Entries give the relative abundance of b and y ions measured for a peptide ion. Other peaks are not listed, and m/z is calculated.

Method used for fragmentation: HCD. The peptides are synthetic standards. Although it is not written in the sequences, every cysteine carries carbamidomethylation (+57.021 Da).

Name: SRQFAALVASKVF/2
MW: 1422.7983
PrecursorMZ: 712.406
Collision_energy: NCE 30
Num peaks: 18
166.086 60 y1
265.155 70 y2
387.716 100 b7^2
393.250 80 y3
437.251 190 b8^2
472.769 110 b9^2
480.282 50 y4
516.285 30 b10^2
551.319 40 y5
580.333 50 b11^2
590.305 30 b5
629.867 999 b12^2
661.342 100 b6
774.426 230 b7
873.494 360 b8
944.531 460 b9
1031.563 490 b10
1159.658 120 b11

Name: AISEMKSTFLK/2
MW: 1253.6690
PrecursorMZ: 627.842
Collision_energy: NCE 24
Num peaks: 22
147.113 190 y1
185.128 260 b2
260.197 90 y2
272.160 70 b3
401.203 70 b4
407.265 30 y3
427.744 40 y7^2
492.265 40 y8^2
508.313 20 y4
532.244 40 b5
535.781 999 y9^2
592.323 130 y10^2
595.345 140 y5
660.339 20 b6
723.440 160 y6
747.371 30 b7
848.418 20 b8
854.480 150 y7
983.523 90 y8
995.487 100 b9
1070.555 669 y9
1108.571 130 b10

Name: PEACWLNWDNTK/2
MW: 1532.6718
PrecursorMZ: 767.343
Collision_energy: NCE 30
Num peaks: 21
147.113 110 y1
227.103 999 b2
248.160 150 y2
298.140 649 b3
362.203 310 y3
458.170 340 b4
477.230 330 y4
618.777 20 y9^2
644.250 160 b5
663.310 350 y5
757.334 140 b6
777.353 679 y6
871.377 110 b7
890.437 619 y7
1057.456 60 b8
1076.516 549 y8
1172.483 80 b9
1236.547 360 y9
1286.526 10 b10
1307.584 699 y10
1436.626 200 y11

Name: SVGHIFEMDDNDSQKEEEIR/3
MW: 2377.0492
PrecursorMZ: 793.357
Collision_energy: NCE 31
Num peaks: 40
175.119 360 y1
187.108 110 b2
244.129 40 b3
288.203 709 y2
381.188 999 b4
402.217 120 y6^2
417.246 200 y3
494.272 490 b5
509.762 180 y8^2
546.288 360 y4
567.275 110 y9^2
624.297 260 y10^2
641.341 150 b6
675.331 729 y5
680.777 20 b12^2
681.810 250 y11^2
739.324 160 y12^2
770.383 190 b7
803.426 450 y6
804.844 350 y13^2
852.370 30 b15^2
869.365 290 y14^2
901.424 80 b8
916.891 20 b16^2
931.484 180 y7
942.899 909 y15^2
981.413 20 b17^2
999.441 440 y16^2
1016.451 80 b9
1018.516 300 y8
1045.934 30 b18^2
1067.971 30 y17^2
1096.482 100 y18^2
1131.478 80 b10
1133.543 150 y9
1247.586 110 y10
1360.547 70 b12
1362.613 80 y11
1477.640 100 y12
1608.681 70 y13

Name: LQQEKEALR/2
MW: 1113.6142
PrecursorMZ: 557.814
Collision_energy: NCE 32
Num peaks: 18
175.119 280 y1
242.150 559 b2
288.203 60 y2
308.692 30 y5^2
359.240 180 y3
370.208 130 b3
437.243 170 y7^2
488.283 230 y4
499.251 40 b4
501.272 290 y8^2
616.378 470 y5
627.346 60 b5
745.420 410 y6
756.389 40 b6
827.426 30 b7
873.479 999 y7
940.510 80 b8
1001.537 40 y8

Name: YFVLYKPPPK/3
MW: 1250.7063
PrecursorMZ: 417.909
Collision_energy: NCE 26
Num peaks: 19
147.113 60 y1
219.639 180 y4^2
244.166 140 y2
283.687 20 y5^2
311.139 290 b2
341.218 260 y3
365.218 50 y6^2
410.207 200 b3
421.760 380 y7^2
438.271 999 y4
456.255 30 b7^2
471.295 410 y8^2
523.292 60 b4
544.829 320 y9^2
566.366 170 y5
686.355 10 b5
729.429 509 y6
842.513 470 y7
941.582 20 y8

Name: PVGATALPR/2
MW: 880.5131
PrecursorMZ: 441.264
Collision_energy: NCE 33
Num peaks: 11
175.119 50 y1
197.128 120 b2
254.150 80 b3
272.172 70 y2
325.187 30 b4
385.256 30 y3
456.293 70 y4
557.341 130 y5
628.378 70 y6
685.399 999 y7
784.468 340 y8

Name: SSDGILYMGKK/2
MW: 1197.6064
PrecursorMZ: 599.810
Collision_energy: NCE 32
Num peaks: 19
147.113 290 y1
175.071 280 b2
275.208 60 y2
290.098 80 b3
332.229 220 y3
347.120 320 b4
455.265 120 y8^2
460.204 80 b5
463.270 290 y4
512.778 100 y9^2
556.294 80 y10^2
573.288 50 b6
626.333 519 y5
739.417 999 y6
852.501 140 y7
909.523 320 y8
1024.550 430 y9
1052.508 10 b10
1111.582 20 y10

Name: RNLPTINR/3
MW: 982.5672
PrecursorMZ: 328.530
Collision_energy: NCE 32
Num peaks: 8
175.119 949 y1
271.151 60 b2
289.162 529 y2
384.235 989 b3
402.246 999 y3
503.294 340 y4
582.336 70 b5
600.346 50 y5

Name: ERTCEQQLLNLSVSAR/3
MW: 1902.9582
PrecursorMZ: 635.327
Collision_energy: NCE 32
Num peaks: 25
175.119 100 y1
246.156 30 y2
286.151 50 b2
333.188 130 y3
338.640 20 b5^2
387.199 20 b3
402.669 160 b6^2
432.257 200 y4
466.698 310 b7^2
519.289 769 y5
523.240 210 b8^2
547.229 80 b4
579.782 30 b9^2
632.373 360 y6
676.272 220 b5
693.346 90 b11^2
746.416 999 y7
804.331 260 b6
859.500 579 y8
932.389 589 b7
972.584 160 y9
1045.473 350 b8
1100.642 30 y10
1158.557 80 b9
1272.600 60 b10

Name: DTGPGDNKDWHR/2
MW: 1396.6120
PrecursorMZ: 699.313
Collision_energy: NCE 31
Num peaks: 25
175.119 270 y1
217.082 40 b2
274.103 10 b3
312.178 150 y2
428.178 20 b5
428.215 30 y6^2
485.728 30 y7^2
498.257 430 y3
514.239 40 y8^2
543.205 40 b6
562.765 859 y9^2
591.276 999 y10^2
613.284 210 y4
641.800 749 y11^2
657.247 10 b7
741.379 90 y5
785.342 30 b8
855.422 270 y6
900.369 160 b9
970.449 70 y7
1027.470 130 y8
1086.449 30 b10
1124.523 130 y9
1181.545 90 y10
1223.508 80 b11

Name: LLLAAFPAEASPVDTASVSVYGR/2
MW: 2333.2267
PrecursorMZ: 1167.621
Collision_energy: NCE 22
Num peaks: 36
175.119 20 y1
227.175 30 b2
232.140 80 y2
340.259 50 b3
395.204 130 y3
411.297 80 b4
482.334 280 b5
494.272 30 y4
581.304 280 y5
629.402 909 b6
680.373 30 y6
726.455 40 b7
767.405 70 y7
797.492 50 b8
838.442 30 y8
853.423 310 y17^2
926.535 100 b9
926.957 290 y18^2
939.489 50 y9
962.476 50 y19^2
997.572 130 b10
997.995 60 y20^2
1054.516 110 y10
1084.604 130 b11
1250.638 320 y12
1280.725 20 b13
1337.670 240 y13
1408.707 160 y14
1537.749 60 y15
1567.837 20 b16
1608.786 40 y16
1705.839 999 y17
1753.937 50 b18
1852.908 110 y18
1923.945 40 y19
1940.037 10 b20

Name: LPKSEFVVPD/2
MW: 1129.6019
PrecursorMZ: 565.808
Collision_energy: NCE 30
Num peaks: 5
231.098 999 y2
330.166 30 y3
702.382 30 b6
801.451 130 b7
900.519 280 b8